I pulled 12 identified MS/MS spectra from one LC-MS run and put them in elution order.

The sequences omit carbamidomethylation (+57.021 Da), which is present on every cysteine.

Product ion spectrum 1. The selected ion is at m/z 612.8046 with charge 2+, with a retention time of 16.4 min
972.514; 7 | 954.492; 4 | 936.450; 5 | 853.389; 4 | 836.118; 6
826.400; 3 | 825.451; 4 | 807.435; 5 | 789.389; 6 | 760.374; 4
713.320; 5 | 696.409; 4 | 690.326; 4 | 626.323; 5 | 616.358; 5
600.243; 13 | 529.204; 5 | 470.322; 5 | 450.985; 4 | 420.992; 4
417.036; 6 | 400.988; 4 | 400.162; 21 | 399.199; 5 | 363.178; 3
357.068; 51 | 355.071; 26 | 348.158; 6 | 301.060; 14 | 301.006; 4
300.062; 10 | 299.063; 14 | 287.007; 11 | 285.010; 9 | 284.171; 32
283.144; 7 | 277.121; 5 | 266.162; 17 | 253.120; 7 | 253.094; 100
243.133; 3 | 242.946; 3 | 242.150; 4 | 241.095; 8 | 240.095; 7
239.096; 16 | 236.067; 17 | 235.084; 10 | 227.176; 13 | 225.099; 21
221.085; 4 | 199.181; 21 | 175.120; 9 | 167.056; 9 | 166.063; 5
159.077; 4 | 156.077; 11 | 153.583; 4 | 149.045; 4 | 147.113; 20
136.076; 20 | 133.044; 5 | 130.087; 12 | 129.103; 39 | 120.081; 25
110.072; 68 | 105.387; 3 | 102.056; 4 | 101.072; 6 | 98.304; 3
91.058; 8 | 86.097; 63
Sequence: DHFEAILDHK
Estimated probability: 99%
Annotated peaks: 147.113 is y1, 284.171 is y2, 399.199 is y3, 696.409 is y6, 825.451 is y7, 972.514 is y8, 253.094 is b2, 400.162 is b3, 529.204 is b4, 600.243 is b5, 713.320 is b6, 826.400 is b7, 129.103 is y1-H2O, 130.087 is y1-NH3, 266.162 is y2-H2O, 807.435 is y7-H2O, 954.492 is y8-H2O, 235.084 is b2-H2O, 348.158 is b6-H2O++, 225.099 is a2, 199.181 is int IL-CO, 227.176 is int IL, 277.121 is int FE, 86.097 is Imm-L/I, 102.056 is Imm-E, 110.072 is Imm-H, 120.081 is Imm-F

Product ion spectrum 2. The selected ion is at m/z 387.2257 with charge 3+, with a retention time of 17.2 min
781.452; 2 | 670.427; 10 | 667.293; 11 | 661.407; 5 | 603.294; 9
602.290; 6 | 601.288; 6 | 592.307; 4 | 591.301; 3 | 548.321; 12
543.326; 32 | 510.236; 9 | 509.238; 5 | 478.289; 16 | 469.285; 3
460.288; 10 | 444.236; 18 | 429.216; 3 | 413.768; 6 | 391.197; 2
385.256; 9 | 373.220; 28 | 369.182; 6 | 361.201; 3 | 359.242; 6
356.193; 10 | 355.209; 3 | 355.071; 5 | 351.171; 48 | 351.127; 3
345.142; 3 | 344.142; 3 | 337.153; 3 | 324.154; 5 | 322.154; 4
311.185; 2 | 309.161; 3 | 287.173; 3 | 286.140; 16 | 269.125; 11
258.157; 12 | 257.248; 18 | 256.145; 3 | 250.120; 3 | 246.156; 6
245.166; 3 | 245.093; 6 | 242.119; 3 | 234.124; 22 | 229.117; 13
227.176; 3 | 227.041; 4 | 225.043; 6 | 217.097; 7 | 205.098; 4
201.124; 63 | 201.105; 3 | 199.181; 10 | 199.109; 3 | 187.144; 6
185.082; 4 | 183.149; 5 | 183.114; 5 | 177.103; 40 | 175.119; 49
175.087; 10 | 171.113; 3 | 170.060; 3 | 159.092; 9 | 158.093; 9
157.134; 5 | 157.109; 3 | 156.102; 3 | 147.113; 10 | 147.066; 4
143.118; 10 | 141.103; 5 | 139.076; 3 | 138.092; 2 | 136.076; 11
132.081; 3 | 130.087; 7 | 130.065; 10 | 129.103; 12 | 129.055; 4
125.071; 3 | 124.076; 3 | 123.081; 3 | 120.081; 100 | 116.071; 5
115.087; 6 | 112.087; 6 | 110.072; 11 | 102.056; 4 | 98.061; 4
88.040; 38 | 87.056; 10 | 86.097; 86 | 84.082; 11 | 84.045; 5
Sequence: GFERPLTLAR
Estimated probability: 99%
Annotated peaks: 175.119 is y1, 246.156 is y2, 359.242 is y3, 460.288 is y4, 670.427 is y6, 413.768 is y7++, 478.289 is y8++, 205.098 is b2, 157.109 is y1-H2O, 158.093 is y1-NH3, 469.285 is y8-H2O++, 177.103 is a2, 84.045 is Imm-E-H2O, 86.097 is Imm-L/I, 102.056 is Imm-E, 112.087 is Imm-R-NH3, 120.081 is Imm-F

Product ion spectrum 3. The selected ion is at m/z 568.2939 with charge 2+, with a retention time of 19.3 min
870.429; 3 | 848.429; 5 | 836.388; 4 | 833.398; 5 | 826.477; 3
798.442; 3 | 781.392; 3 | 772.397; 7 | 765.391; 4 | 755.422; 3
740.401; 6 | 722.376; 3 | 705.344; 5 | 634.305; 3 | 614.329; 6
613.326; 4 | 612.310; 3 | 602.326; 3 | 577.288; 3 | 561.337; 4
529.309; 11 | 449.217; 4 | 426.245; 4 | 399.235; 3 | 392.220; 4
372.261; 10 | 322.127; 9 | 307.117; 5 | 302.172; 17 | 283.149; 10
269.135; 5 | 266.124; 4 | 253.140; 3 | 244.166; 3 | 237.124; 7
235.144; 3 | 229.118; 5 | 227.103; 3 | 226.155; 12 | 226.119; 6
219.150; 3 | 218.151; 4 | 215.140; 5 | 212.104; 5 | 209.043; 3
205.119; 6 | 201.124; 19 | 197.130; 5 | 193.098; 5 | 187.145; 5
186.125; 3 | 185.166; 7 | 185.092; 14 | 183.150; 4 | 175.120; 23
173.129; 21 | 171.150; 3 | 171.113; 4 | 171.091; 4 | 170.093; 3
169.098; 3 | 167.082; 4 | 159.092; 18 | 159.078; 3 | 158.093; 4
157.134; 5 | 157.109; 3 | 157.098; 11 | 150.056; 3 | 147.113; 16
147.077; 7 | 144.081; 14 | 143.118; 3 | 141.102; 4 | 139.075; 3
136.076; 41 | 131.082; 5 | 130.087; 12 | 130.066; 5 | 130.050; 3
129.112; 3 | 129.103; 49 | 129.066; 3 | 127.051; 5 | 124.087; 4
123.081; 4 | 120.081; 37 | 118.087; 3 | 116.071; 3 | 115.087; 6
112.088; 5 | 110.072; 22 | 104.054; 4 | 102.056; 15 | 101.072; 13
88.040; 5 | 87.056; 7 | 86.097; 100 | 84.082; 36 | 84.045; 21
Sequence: SLVSM(+15.99)ANELR
Estimated probability: 90%
Annotated peaks: 175.120 is y1, 602.326 is y5, 836.388 is y7, 201.124 is b2, 157.109 is y1-H2O, 158.093 is y1-NH3, 399.235 is y3-H2O, 772.397 is y7-CH4SO, 173.129 is a2, 84.045 is Imm-E-H2O, 86.097 is Imm-L/I, 87.056 is Imm-N, 102.056 is Imm-E, 104.054 is Imm-M, 112.088 is Imm-R-NH3, 129.112 is Imm-R

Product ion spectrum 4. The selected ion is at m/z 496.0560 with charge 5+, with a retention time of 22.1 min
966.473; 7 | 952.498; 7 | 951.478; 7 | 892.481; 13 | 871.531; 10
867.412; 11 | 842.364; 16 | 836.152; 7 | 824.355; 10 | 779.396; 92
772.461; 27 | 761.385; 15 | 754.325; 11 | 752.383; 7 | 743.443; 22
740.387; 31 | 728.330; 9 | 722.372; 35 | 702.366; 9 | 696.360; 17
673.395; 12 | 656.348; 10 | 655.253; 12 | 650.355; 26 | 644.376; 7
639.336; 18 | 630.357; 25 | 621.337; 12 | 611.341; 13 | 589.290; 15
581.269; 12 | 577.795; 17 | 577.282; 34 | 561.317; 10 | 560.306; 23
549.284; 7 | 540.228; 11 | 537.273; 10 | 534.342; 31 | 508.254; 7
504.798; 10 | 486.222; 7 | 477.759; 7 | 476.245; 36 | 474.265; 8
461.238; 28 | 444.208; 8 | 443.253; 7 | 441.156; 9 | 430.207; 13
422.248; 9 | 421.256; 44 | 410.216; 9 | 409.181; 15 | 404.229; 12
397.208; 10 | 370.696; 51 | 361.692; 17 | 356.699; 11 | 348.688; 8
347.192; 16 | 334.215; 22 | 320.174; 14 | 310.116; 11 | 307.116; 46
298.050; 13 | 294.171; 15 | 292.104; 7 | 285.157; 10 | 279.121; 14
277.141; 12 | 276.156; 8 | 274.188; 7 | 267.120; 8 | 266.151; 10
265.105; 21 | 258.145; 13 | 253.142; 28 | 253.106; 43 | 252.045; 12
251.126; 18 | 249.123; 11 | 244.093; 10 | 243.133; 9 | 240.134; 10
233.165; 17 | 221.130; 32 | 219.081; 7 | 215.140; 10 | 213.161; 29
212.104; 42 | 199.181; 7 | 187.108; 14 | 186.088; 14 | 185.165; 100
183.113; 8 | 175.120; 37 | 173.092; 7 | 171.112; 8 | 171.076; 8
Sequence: HRPTFTPNVDMGDHVVIVNAEK
Estimated probability: 99%
Annotated peaks: 276.156 is y2, 347.192 is y3, 461.238 is y4, 560.306 is y5, 673.395 is y6, 772.461 is y7, 871.531 is y8, 504.798 is y9++, 656.348 is y12++, 294.171 is b2, 639.336 is b5, 320.174 is b5++, 740.387 is b6, 370.696 is b6++, 951.478 is b8, 476.245 is b8++, 258.145 is y2-H2O, 444.208 is y4-NH3, 277.141 is b2-NH3, 187.108 is b3-H2O++, 474.265 is b4-H2O, 621.337 is b5-H2O, 722.372 is b6-H2O, 361.692 is b6-H2O++, 410.216 is b7-H2O++, 611.341 is a5, 285.157 is int VNA, 310.116 is int GDH, 441.156 is int MGDH

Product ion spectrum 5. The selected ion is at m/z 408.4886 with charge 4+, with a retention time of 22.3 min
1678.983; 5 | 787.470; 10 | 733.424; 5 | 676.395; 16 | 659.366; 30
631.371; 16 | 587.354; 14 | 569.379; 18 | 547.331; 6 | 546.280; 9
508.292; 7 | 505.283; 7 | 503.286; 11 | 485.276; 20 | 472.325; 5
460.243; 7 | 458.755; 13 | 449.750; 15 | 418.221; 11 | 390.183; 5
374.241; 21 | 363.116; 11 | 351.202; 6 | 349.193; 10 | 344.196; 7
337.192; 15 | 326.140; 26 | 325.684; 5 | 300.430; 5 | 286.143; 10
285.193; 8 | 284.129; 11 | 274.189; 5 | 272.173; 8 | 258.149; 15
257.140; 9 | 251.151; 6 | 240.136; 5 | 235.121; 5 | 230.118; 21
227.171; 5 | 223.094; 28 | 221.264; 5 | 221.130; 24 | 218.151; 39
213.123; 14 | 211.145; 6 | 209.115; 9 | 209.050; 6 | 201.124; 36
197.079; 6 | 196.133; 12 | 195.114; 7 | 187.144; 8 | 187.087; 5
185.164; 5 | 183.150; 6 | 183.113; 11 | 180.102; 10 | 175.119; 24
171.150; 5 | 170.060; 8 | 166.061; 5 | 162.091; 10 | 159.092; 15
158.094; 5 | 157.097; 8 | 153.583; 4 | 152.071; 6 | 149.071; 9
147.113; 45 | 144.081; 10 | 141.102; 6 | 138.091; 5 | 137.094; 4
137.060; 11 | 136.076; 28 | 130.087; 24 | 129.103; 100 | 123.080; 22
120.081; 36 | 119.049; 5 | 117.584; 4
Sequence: FRNAGIKEVLEGVAK
Estimated probability: 99%
Annotated peaks: 147.113 is y1, 218.151 is y2, 374.241 is y4, 503.286 is y5, 418.221 is b3, 546.280 is b5, 659.366 is b6, 458.755 is b8++, 508.292 is b9++, 129.103 is y1-H2O, 130.087 is y1-NH3, 201.124 is y2-NH3, 485.276 is y5-H2O, 733.424 is y14-H2O++, 144.081 is b2-NH3++, 449.750 is b8-H2O++, 631.371 is a6, 286.143 is int EGV, 120.081 is Imm-F

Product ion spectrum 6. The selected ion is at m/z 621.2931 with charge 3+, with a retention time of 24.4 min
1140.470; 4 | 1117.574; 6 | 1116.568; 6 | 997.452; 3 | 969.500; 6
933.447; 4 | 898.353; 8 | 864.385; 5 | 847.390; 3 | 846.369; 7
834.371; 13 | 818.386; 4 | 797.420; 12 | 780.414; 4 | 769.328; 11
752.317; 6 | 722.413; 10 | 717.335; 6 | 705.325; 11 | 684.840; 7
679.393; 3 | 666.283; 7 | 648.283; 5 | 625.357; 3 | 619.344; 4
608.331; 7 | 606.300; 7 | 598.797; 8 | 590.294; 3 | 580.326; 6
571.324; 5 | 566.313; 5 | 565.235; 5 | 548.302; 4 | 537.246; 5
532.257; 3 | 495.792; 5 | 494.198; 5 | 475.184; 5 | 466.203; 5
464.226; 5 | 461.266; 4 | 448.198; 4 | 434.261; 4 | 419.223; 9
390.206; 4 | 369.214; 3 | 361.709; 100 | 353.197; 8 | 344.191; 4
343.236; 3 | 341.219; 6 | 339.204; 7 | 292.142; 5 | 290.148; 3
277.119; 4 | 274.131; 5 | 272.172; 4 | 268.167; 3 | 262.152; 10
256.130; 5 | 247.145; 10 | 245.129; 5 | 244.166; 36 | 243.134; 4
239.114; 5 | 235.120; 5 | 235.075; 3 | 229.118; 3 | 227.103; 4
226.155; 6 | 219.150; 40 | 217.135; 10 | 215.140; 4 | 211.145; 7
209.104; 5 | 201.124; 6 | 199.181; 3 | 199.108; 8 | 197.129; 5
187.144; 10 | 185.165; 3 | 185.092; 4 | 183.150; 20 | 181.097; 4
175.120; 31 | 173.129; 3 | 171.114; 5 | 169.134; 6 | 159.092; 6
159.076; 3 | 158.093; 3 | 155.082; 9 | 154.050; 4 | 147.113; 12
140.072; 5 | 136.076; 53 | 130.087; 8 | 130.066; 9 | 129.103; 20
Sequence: SDGPHATPFDDPFFRR
Estimated probability: 90%
Annotated peaks: 175.120 is y1, 625.357 is y4, 722.413 is y5, 361.709 is y5++, 419.223 is y6++, 598.797 is y9++, 684.840 is y11++, 494.198 is b5, 565.235 is b6, 666.283 is b7, 1140.470 is b11, 158.093 is y1-NH3, 461.266 is y3-NH3, 608.331 is y4-NH3, 353.197 is y5-NH3++, 466.203 is a5, 537.246 is a6, 292.142 is int GPH, 475.184 is int PFDD, 548.302 is int PFFR

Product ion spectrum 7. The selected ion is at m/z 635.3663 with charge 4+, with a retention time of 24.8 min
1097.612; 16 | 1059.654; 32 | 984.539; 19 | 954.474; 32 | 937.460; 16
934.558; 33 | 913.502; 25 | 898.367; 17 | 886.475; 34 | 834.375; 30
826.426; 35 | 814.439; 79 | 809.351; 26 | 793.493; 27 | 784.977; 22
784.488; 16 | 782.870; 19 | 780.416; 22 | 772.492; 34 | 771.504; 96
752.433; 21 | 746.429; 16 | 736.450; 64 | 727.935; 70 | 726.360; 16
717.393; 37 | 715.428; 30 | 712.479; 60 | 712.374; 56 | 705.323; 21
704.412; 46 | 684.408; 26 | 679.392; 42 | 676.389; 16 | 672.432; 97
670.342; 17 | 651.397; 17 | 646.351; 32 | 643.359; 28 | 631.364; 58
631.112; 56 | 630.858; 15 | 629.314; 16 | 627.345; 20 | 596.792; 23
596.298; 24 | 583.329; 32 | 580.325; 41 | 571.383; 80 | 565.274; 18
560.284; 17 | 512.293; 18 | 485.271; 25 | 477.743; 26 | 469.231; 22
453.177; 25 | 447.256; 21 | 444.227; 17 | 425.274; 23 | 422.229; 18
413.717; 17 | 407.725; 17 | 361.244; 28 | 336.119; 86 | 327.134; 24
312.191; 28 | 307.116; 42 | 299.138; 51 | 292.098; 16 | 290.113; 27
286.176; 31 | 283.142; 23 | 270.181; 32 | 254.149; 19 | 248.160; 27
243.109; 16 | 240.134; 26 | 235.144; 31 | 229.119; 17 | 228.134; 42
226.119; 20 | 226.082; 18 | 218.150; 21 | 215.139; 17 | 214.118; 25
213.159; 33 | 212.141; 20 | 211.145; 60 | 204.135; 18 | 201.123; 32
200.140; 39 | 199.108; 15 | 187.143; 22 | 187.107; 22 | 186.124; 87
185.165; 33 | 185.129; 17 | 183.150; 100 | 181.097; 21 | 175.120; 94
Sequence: QRVQAENQLSVLVGRRPFAITR
Estimated probability: 90%
Annotated peaks: 175.120 is y1, 704.412 is y6, 736.450 is y13++, 676.389 is y18+++, 512.293 is b4, 583.329 is b5, 712.374 is b6, 826.426 is b7, 413.717 is b7++, 954.474 is b8, 477.743 is b8++, 627.345 is b11++, 717.393 is b19+++, 186.124 is y3-H2O++, 684.408 is y12-NH3++, 727.935 is y13-NH3++, 784.488 is y14-NH3++, 937.460 is b8-NH3, 469.231 is b8-NH3++, 630.858 is parent-H2O++++, 631.112 is parent-NH3++++, 270.181 is int LVG, 286.176 is int AIT, 631.364 is parent-NH3++++ isotope

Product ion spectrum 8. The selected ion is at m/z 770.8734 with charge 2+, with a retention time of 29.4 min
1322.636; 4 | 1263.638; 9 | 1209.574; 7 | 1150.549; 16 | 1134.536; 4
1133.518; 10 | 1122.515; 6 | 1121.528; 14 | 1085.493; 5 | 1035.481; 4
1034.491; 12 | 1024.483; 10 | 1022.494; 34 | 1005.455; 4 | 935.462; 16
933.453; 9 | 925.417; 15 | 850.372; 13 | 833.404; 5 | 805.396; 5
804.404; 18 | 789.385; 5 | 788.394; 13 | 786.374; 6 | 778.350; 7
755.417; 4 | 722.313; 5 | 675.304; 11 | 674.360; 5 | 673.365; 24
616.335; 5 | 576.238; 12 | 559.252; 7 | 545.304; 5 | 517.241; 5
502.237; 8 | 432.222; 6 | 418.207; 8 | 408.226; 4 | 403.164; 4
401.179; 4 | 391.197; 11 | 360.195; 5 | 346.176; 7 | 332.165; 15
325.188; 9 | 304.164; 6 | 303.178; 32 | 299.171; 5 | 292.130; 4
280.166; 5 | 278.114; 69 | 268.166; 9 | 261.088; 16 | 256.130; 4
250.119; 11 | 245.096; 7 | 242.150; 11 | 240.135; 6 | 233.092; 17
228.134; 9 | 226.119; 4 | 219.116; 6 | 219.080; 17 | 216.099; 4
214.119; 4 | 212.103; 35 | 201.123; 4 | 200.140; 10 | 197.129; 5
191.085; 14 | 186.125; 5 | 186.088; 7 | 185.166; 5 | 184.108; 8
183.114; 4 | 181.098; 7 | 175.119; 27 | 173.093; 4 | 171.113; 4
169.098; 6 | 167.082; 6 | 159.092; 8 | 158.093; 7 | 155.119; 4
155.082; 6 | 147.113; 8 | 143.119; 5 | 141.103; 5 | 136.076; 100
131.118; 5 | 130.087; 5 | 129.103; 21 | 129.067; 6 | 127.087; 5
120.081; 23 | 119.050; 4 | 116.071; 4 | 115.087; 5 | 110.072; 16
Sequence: YNLQSFIVRDDNG
Estimated probability: 99%
Annotated peaks: 576.238 is y5, 675.304 is y6, 788.394 is y7, 935.462 is y8, 1022.494 is y9, 1150.549 is y10, 1263.638 is y11, 278.114 is b2, 391.197 is b3, 1005.455 is y9-NH3, 1133.518 is y10-NH3, 261.088 is b2-NH3, 502.237 is b4-NH3, 250.119 is a2, 120.081 is Imm-F, 136.076 is Imm-Y

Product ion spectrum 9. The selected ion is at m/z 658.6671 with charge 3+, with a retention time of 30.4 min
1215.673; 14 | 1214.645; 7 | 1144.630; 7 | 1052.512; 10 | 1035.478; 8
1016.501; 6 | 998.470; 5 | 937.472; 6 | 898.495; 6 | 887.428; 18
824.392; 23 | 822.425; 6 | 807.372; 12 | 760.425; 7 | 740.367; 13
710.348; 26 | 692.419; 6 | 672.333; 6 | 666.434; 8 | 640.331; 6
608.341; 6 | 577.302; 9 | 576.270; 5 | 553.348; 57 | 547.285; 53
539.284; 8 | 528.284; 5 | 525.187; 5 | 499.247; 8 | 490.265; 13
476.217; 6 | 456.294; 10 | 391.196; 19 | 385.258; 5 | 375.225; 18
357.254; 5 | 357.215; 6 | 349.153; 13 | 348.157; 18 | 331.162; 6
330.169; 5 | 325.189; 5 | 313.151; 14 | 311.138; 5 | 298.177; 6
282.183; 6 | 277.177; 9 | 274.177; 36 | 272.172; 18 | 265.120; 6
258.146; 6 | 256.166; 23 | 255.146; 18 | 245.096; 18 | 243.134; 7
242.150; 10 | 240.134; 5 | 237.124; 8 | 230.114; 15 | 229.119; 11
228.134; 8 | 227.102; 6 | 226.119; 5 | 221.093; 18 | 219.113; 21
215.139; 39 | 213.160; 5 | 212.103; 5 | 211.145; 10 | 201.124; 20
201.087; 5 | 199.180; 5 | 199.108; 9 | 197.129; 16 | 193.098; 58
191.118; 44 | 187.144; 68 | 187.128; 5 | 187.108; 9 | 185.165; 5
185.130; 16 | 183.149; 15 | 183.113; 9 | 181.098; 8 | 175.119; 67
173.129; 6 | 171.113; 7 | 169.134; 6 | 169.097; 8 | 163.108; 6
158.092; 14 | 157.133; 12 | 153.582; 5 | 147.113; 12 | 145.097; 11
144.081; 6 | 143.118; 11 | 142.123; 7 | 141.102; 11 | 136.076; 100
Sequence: TITQTYTLDLNYGVTDR
Estimated probability: 99%
Annotated peaks: 175.119 is y1, 391.196 is y3, 490.265 is y4, 547.285 is y5, 710.348 is y6, 824.392 is y7, 937.472 is y8, 1052.512 is y9, 215.139 is b2, 158.092 is y1-NH3, 237.124 is y4-NH3++, 807.372 is y7-NH3, 1035.478 is y9-NH3, 197.129 is b2-H2O, 298.177 is b3-H2O, 187.144 is a2, 240.134 is int GVT-H2O, 258.146 is int GVT, 313.151 is int TQT-H2O, 330.169 is int TLD, 331.162 is int TQT, 136.076 is Imm-Y

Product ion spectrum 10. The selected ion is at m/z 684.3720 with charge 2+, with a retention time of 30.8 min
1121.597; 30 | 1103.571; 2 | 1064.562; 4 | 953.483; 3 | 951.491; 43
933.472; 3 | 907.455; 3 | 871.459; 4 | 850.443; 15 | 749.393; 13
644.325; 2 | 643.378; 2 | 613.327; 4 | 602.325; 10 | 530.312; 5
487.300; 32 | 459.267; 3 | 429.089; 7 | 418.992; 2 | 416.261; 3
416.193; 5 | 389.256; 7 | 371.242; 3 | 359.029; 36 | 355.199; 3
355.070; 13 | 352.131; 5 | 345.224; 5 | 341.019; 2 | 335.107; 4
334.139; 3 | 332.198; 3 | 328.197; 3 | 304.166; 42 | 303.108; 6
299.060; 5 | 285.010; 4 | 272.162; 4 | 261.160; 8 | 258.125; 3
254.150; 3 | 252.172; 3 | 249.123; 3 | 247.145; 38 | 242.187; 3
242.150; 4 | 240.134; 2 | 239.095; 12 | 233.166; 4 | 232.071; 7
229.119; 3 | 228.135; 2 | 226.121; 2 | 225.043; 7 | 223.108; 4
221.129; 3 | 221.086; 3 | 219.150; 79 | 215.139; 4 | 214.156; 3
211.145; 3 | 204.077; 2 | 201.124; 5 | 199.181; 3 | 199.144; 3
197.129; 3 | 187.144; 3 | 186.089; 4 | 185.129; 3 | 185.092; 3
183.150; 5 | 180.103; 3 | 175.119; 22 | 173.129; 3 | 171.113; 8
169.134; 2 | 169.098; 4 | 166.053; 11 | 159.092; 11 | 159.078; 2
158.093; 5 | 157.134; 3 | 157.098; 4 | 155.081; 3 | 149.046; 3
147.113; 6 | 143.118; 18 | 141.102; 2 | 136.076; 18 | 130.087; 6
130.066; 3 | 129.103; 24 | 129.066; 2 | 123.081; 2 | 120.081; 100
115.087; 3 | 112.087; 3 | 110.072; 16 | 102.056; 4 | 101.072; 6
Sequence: FVGITTFDAAGLR
Estimated probability: 99%
Annotated peaks: 175.119 is y1, 345.224 is y3, 416.261 is y4, 487.300 is y5, 602.325 is y6, 749.393 is y7, 850.443 is y8, 951.491 is y9, 1121.597 is y11, 247.145 is b2, 304.166 is b3, 158.093 is y1-NH3, 328.197 is y3-NH3, 933.472 is y9-H2O, 219.150 is a2, 101.072 is int AG-CO, 129.066 is int AG, 129.103 is int VG-CO, 143.118 is int GI-CO, 157.098 is int VG, 171.113 is int GI, 187.144 is int IT-CO, 197.129 is int IT-H2O, 215.139 is int IT, 221.129 is int TF-CO, 242.150 is int AGL, 249.123 is int TF, 254.150 is int GIT-H2O, 272.162 is int GIT, 334.139 is int FDA, 112.087 is Imm-R-NH3, 120.081 is Imm-F

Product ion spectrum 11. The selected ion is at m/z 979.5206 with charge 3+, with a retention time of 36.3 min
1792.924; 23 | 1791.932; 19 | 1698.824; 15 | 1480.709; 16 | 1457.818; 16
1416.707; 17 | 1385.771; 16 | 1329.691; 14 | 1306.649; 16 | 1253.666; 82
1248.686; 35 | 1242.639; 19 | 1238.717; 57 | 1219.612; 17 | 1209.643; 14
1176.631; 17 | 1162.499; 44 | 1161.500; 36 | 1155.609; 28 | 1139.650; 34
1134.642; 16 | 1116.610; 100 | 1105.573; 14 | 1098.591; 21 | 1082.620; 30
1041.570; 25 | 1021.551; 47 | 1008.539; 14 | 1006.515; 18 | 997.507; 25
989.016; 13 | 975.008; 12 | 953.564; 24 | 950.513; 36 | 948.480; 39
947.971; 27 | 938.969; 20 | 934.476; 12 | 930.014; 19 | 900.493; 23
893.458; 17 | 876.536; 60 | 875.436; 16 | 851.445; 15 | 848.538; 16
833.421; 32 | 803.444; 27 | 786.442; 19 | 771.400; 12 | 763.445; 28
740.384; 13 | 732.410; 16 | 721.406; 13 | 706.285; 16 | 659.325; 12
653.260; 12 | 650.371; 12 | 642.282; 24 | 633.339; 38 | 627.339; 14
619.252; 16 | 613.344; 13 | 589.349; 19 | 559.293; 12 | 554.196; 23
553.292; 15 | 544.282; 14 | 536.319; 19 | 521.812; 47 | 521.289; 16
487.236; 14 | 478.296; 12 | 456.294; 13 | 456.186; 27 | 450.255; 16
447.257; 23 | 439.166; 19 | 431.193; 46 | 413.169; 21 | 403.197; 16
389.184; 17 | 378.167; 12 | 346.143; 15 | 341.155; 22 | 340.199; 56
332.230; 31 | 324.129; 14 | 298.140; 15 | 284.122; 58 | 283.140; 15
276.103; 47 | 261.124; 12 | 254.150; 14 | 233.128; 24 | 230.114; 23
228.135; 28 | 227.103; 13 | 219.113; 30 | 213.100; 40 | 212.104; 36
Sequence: SVIEALRLAEGVFASSSGGPGTEATVKM(+15.99)R
Estimated probability: 90%
Annotated peaks: 450.255 is y3, 650.371 is y5, 721.406 is y6, 1008.539 is y9, 1105.573 is y10, 553.292 is y10++, 1219.612 is y12, 1306.649 is y13, 1480.709 is y15, 1698.824 is y17, 953.564 is b9, 1082.620 is b10, 1139.650 is b11, 1238.717 is b12, 1385.771 is b13, 633.339 is y5-NH3, 833.421 is y7-NH3, 934.476 is y8-NH3, 1041.570 is y10-CH4SO, 521.289 is y10-CH4SO++, 544.282 is y10-H2O++, 1098.591 is y11-CH4SO, 1329.691 is y14-CH4SO, 1416.707 is y15-CH4SO

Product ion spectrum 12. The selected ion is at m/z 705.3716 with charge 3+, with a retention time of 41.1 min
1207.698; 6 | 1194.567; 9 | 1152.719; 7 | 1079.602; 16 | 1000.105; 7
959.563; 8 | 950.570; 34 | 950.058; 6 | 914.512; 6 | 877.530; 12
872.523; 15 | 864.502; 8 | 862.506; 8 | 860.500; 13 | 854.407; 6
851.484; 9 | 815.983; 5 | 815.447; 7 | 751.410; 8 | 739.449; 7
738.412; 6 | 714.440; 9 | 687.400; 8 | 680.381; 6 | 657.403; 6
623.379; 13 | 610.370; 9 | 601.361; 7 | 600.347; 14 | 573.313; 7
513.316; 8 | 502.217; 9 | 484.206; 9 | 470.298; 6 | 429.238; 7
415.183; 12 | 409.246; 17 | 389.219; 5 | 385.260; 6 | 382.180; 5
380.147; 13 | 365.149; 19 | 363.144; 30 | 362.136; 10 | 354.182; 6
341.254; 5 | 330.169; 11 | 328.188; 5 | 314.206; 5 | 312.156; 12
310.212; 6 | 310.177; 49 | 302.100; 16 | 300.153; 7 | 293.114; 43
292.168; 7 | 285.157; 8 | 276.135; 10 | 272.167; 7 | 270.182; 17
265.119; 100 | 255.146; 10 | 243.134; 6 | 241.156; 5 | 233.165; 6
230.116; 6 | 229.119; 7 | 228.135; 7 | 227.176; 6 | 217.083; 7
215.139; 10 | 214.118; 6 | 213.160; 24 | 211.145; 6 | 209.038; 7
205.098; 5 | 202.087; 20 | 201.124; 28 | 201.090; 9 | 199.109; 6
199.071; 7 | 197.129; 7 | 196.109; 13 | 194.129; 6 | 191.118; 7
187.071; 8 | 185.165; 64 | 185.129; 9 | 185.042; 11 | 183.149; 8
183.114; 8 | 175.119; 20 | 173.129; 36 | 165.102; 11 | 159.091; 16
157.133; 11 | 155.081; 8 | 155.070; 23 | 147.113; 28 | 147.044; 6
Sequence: YESLADDLKEVLDTLVYK
Estimated probability: 99%
Annotated peaks: 147.113 is y1, 310.177 is y2, 409.246 is y3, 623.379 is y5, 738.412 is y6, 851.484 is y7, 1079.602 is y9, 1207.698 is y10, 293.114 is b2, 380.147 is b3, 292.168 is y2-H2O, 362.136 is b3-H2O, 265.119 is a2, 302.100 is int ADD, 312.156 is int ESL-H2O, 314.206 is int TLV, 328.188 is int VLD, 330.169 is int ESL, 415.183 is int LADD, 429.238 is int VLDT, 470.298 is int LKEV

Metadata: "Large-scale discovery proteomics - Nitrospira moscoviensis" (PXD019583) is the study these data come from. Sampled organism(s): Nitrospira moscoviensis. Sample details: strain: M-1; genome: NZ_CP011801.1; material: cells; medium: NOB mineral salts medium with nitrite; setting: membrane bioreactor, steady state; extract: membrane protein fraction (DDM solubilised). Digestion enzyme: trypsin. The spectra were recorded on Q Exactive.